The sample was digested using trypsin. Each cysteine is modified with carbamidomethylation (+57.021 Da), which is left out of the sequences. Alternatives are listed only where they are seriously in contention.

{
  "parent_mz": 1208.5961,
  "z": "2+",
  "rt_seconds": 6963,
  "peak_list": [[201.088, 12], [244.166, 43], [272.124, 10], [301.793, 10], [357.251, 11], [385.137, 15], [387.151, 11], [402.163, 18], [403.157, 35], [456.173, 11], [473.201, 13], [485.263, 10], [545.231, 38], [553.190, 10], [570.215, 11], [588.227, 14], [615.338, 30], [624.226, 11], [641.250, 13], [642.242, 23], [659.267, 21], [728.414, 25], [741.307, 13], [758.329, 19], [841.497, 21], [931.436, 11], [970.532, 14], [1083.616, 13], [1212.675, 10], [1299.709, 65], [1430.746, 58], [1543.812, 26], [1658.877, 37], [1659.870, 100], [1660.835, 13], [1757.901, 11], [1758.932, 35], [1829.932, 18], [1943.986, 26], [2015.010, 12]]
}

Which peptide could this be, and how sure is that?
SNAEADAVDLMSELEIIEELPK [99%]

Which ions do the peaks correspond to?
| m/z | ion |
|---|---|
| 201.088 | AE internal |
| 244.166 | y2 |
| 272.124 | AEA internal |
| 357.251 | y3 |
| 385.137 | b4-NH3 |
| 387.151 | AEAD internal |
| 402.163 | b4 |
| 456.173 | b5-NH3 |
| 473.201 | b5 |
| 485.263 | ELEI internal |
| 570.215 | b6-H2O |
| 588.227 | b6 |
| 615.338 | y5 |
| 641.250 | b7-H2O |
| 642.242 | b7-NH3 |
| 659.267 | b7 |
| 728.414 | y6 |
| 741.307 | b8-NH3 |
| 758.329 | b8 |
| 841.497 | y7 |
| 970.532 | y8 |
| 1083.616 | y9 |
| 1212.675 | y10 |
| 1299.709 | y11 |
| 1430.746 | y12 |
| 1543.812 | y13 |
| 1658.877 | y14 |
| 1757.901 | y15 |
| 1943.986 | y17 |
| 2015.010 | y18 |